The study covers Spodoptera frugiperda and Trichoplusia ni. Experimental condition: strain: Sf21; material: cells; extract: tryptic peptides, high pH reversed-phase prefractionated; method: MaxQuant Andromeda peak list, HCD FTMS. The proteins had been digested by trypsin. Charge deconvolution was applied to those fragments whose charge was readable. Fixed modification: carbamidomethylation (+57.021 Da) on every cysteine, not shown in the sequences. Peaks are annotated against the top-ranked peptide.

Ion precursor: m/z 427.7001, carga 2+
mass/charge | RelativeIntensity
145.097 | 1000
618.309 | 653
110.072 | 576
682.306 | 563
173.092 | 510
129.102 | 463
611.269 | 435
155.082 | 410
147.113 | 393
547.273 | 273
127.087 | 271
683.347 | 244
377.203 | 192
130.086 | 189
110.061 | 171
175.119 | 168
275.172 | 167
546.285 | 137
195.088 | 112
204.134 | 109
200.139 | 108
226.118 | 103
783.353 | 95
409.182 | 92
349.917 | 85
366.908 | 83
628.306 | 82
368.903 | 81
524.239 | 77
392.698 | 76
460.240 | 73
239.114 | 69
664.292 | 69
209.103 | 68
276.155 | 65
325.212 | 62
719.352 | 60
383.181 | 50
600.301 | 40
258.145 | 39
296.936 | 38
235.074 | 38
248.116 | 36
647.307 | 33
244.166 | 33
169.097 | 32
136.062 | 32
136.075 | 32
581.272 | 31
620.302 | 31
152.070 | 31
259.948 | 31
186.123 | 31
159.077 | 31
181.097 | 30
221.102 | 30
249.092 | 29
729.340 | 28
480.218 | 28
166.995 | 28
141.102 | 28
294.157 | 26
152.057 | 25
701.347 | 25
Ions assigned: 145.10 -> a2, 618.31 -> y6-CH4SO, 682.31 -> y6, 173.09 -> b2, 129.10 -> y1-H2O, 611.27 -> y5, 155.08 -> b2-H2O, 147.11 -> y1, 547.27 -> y5-CH4SO, 377.20 -> y3, 130.09 -> y1-NH3, 226.12 -> b3-H2O, 783.35 -> y7, 524.24 -> y4, 460.24 -> y4-CH4SO, 664.29 -> y6-H2O, 276.16 -> y2, 719.35 -> y7-CH4SO, 383.18 -> y7-H2O++, 258.15 -> y2-H2O, 235.07 -> internal SM(+15.99), 159.08 -> internal AS, 249.09 -> internal M(+15.99)T
Potential peptides:
1. ATASM(+15.99)TEK (confident, 99%)
Elemental formula: C33H59N9O15S | Monoisotopic mass: 853.3851 Da | Precursor error: +0.6 ppm | Matched intensity: 63% | Residues the ladder does not order: none